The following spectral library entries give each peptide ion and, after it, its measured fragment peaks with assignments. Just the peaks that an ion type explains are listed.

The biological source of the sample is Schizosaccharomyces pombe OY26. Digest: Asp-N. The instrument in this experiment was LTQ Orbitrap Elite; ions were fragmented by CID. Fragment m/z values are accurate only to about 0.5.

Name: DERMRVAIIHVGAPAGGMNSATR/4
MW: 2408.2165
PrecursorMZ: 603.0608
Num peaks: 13
460.15 16 b12+++
481.42 28 y10++
483.90 24 b13+++
545.56 100 y12++
548.30 5 y5
549.25 2 y5 isotope
679.31 2 y6
736.32 3 y7
793.28 9 y8
794.34 4 y8 isotope
864.37 7 y9
961.44 4 y10
962.42 2 y10 isotope
Confidence: almost certain

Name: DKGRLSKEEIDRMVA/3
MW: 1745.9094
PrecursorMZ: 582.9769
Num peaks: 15
481.86 6 y8++
522.52 15 b9++
542.31 12 a5
544.92 100 y14+++
553.58 56 b14+++
591.29 13 y5
592.33 5 y5 isotope
704.30 21 y6
705.44 6 y6 isotope
752.56 29 y13++
780.27 8 b13++
785.38 5 b7
833.29 13 y7
834.32 7 y7 isotope
962.48 7 y8
Confidence: almost certain

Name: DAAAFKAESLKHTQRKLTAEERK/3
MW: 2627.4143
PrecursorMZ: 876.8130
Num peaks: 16
329.19 4 b4
432.17 7 y3
476.14 4 b5
680.62 6 y11++
749.18 23 y12++
791.45 14 y20+++
804.21 9 b8 or y13-H2O++
812.97 13 y13++
814.96 17 y21+++
838.69 23 y22+++
846.34 5 y7
977.94 27 y16++
1013.43 100 y17++
1077.59 47 y18++
1099.37 14 b20++
1186.08 4 y20++
Confidence: almost certain

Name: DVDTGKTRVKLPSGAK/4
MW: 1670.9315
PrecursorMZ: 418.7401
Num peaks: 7
187.06 12 a2
215.03 3 b2
448.51 18 y13+++
459.21 4 y5
480.95 23 y14-H2O+++ or y14-NH3+++
486.87 100 b9++ or y14+++
621.48 3 y12++
Confidence: almost certain